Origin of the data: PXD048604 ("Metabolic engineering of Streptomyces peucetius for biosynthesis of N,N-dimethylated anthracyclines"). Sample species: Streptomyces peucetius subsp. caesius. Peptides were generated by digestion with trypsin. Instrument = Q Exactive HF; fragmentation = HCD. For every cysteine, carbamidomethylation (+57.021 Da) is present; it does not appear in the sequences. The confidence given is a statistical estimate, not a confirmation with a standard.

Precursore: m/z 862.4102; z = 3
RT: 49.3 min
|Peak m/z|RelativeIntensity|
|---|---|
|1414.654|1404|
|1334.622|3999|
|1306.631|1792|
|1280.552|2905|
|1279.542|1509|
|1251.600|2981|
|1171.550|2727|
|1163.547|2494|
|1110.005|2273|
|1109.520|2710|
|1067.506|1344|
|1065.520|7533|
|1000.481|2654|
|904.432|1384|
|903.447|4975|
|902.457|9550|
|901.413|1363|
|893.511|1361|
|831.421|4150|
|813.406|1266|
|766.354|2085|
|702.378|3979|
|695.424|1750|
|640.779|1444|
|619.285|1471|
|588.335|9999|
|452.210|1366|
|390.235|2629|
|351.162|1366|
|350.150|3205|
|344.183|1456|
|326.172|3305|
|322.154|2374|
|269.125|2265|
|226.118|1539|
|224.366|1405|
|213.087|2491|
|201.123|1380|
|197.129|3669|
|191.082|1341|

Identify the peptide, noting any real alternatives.
GNPVFDDRNGVYWYAENPTGSVK (confident)

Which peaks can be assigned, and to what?
| m/z | ion |
|---|---|
| 197.129 | internal-PV |
| 269.125 | b3 |
| 322.154 | internal-YW-CO |
| 350.150 | internal-YW |
| 390.235 | y4 |
| 588.335 | y6 |
| 702.378 | y7 |
| 813.406 | y8-H2O |
| 831.421 | y8 |
| 901.413 | b8 |
| 902.457 | y9 |
| 1065.520 | y10 |
| 1109.520 | y19++ |
| 1171.550 | b11 |
| 1251.600 | y11 |
| 1334.622 | b12 |
| 1414.654 | y12 |